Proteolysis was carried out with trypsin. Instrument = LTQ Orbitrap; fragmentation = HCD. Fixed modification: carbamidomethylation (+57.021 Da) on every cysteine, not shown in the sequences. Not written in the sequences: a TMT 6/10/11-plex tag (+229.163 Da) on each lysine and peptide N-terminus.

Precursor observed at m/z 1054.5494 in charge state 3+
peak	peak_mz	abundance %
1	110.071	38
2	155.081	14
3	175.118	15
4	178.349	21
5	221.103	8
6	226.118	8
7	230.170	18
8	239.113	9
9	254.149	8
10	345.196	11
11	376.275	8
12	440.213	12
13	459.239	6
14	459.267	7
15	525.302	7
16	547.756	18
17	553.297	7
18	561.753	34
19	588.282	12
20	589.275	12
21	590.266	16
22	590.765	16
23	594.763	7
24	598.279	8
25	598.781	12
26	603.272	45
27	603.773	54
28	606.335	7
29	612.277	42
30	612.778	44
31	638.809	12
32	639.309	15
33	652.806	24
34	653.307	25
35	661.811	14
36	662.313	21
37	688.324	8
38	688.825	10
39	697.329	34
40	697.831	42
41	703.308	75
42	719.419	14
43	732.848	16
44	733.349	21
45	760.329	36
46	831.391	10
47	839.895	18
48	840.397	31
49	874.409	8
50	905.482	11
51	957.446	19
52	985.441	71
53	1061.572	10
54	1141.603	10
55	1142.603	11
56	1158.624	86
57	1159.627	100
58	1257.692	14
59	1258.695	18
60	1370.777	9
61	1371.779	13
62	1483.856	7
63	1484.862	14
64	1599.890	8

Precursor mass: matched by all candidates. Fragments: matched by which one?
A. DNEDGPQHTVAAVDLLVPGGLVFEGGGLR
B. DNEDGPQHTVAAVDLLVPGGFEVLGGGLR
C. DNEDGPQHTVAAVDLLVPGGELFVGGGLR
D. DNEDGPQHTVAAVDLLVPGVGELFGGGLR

DNEDGPQHTVAAVDLLVPGVGELFGGGLR, option D. b and y ions that find a matching peak: 19 for A, 19 for B, 19 for C and 22 for D.

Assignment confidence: near certain, 99%
Fragment annotation: imm H (110.071), internal GP (155.081), y(1) (175.118), internal HT-H2O (221.103), internal PQ (226.118), cleaved tag (230.170), internal HT (239.113), internal VPG (254.149), b(1) (345.196), internal PGVGE (440.213), b(2) (459.239), y(5) (459.267), internal PGVGEL (553.297), b(8)++ (561.753), b(3) (588.282), b(9)-H2O++ (603.272), b(9)-H2O++ isotope (603.773), y(6) (606.335), b(9)++ (612.277), b(9)++ isotope (612.778), b(10)-H2O++ (652.806), b(10)-H2O++ isotope (653.307), b(10)++ (661.811), b(10)++ isotope (662.313), b(11)-H2O++ (688.324), b(11)-H2O++ isotope (688.825), b(11)++ (697.329), b(11)++ isotope (697.831), b(4) (703.308), y(7) (719.419), b(12)++ (732.848), b(12)++ isotope (733.349), b(5) (760.329), b(14)++ (839.895), b(14)++ isotope (840.397), y(9) (905.482), a(7) (957.446), b(7) (985.441), y(11) (1061.572), y(12)-NH3 (1141.603), y(12)-NH3 isotope (1142.603), y(12) (1158.624), y(12) isotope (1159.627), y(13) (1257.692), y(13) isotope (1258.695), y(14) (1370.777), y(14) isotope (1371.779), y(15) (1483.856)